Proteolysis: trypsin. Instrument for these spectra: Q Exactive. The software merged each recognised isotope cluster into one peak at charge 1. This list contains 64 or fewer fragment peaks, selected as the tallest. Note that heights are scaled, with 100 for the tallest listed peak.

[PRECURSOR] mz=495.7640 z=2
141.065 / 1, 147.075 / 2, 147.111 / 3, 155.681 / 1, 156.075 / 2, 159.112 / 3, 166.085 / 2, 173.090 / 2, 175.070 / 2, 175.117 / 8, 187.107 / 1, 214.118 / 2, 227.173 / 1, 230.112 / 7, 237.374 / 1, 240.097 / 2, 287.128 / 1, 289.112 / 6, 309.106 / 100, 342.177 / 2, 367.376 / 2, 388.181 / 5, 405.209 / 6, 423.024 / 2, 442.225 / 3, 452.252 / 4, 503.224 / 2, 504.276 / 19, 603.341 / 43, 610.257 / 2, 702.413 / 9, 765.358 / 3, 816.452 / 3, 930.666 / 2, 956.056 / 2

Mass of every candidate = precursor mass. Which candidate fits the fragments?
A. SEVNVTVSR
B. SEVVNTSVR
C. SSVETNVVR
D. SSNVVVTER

D, sequence SSNVVVTER. The b and y ion matches total 2 for A, 2 for B, 4 for C and 10 for D.

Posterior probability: 99%
Fragment annotation: 147.075 [a2], 175.070 [b2], 175.117 [y1], 214.118 [NV internal], 289.112 [b3], 388.181 [b4], 405.209 [y3], 452.252 [y8^2+], 504.276 [y4], 603.341 [y5], 702.413 [y6], 816.452 [y7]